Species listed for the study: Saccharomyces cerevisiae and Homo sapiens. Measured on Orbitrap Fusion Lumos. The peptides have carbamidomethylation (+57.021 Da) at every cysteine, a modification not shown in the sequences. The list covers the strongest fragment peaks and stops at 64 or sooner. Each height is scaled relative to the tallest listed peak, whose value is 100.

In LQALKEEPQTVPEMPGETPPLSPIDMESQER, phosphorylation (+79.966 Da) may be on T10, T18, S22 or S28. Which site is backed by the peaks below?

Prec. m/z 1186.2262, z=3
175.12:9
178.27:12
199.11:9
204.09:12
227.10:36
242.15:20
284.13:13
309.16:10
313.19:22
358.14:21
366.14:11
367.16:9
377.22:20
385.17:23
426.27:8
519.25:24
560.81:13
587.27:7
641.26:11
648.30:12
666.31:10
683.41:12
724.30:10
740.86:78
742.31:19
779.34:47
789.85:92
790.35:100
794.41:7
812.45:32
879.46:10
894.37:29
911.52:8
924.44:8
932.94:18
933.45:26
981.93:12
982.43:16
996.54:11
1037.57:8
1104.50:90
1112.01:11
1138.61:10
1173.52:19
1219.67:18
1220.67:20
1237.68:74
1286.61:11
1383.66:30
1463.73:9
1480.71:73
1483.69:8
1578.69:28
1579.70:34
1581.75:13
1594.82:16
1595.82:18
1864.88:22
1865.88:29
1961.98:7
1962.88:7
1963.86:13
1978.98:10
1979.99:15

Localization to S22 is in line with y13++ at 789.85, y13+ at 1578.69 and b18+ at 1978.98; localization to T18 is not. y6+ at 779.34, y7+ at 894.37 and y9+ at 1104.50 can be matched with the modification on S22, but not with it on S28. Localization to S22 is in line with y13++ at 789.85, b11+ at 1237.68 and y13+ at 1578.69; localization to T10 is not. The modification resides on S22; written in full, LQALKEEPQTVPEMPGETPPLS[Phospho]PIDMESQER.

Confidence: 0.99
Fragment matches: y1+ 175.12 | int TP 199.11 | int EP 227.10 | b2+ 242.15 | int PGE 284.13 | b3+ 313.19 | int PEM 358.14 | int PGET 385.17 | b4+ 426.27 | y4+ 519.25 | b10-H2O++ 560.81 | y10-H3PO4++ 587.27 | int PEMPGE 641.26 | y5+ 648.30 | b6+ 683.41 | y13-H3PO4++ 740.86 | y6+ 779.34 | y13++ 789.85 | y13++ isotope 790.35 | b7+ 812.45 | y7+ 894.37 | y17-H3PO4++ 932.94 | y17-H3PO4++ isotope 933.45 | y17++ 981.93 | y17++ isotope 982.43 | b9+ 1037.57 | y9+ 1104.50 | b10+ 1138.61 | y10-H3PO4+ 1173.52 | b11-H2O+ 1219.67 | b11-H2O+ isotope 1220.67 | b11+ 1237.68 | y11-H3PO4+ 1286.61 | y12-H3PO4+ 1383.66 | y13-H3PO4+ 1480.71 | y13+ 1578.69 | y13+ isotope 1579.70 | y14-H3PO4+ 1581.75 | b14+ 1594.82 | b14+ isotope 1595.82 | y17-H3PO4+ 1864.88 | y17-H3PO4+ isotope 1865.88 | b18-NH3+ 1961.98 | b18+ 1978.98 | b18+ isotope 1979.99